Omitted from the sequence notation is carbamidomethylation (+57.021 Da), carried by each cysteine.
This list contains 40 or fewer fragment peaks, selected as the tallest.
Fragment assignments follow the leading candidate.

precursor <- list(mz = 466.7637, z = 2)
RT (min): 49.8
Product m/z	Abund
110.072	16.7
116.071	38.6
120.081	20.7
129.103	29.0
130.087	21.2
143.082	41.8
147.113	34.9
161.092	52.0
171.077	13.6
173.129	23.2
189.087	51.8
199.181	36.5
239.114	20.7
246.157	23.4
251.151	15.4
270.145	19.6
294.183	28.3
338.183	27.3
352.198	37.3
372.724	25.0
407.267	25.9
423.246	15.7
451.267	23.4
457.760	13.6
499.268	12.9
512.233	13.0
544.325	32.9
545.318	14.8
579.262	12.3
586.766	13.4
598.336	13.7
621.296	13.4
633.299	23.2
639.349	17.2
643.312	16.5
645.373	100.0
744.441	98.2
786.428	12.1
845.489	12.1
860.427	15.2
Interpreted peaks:
  147.113 y1 +K
  294.183 y2 +F
  407.267 y3 +L
  544.325 y4 +H
  645.373 y5 +T
  744.441 y6 +V
  372.724 y6^2
  845.489 y7 +T
  423.246 y7^2
  189.087 b2 +ST
  639.349 b6
  129.103 y1-H2O
  130.087 y1-NH3
  171.077 b2-H2O
  270.145 b3-H2O
  161.092 a2
  457.760 precursor-H2O^2
  239.114 internal TH
  251.151 internal HL
  338.183 internal VTH
  352.198 internal THL
  451.267 internal VTHL
  499.268 internal THLF
  110.072 Imm-H
  120.081 Imm-F
Candidate peptides:
1) STVTHLFK (secure, 99%)
Formula: C43H69N11O12 | Calculated mass: 931.5127 Da | Protein: Proteasome subunit alpha type-6 (PSMA6, P60900) | Residues: 64-71 | Neutral mass: 931.513 Da | Residues the ladder does not order: none

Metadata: Organism(s): Homo sapiens. MS/MS fragmentation: HCD.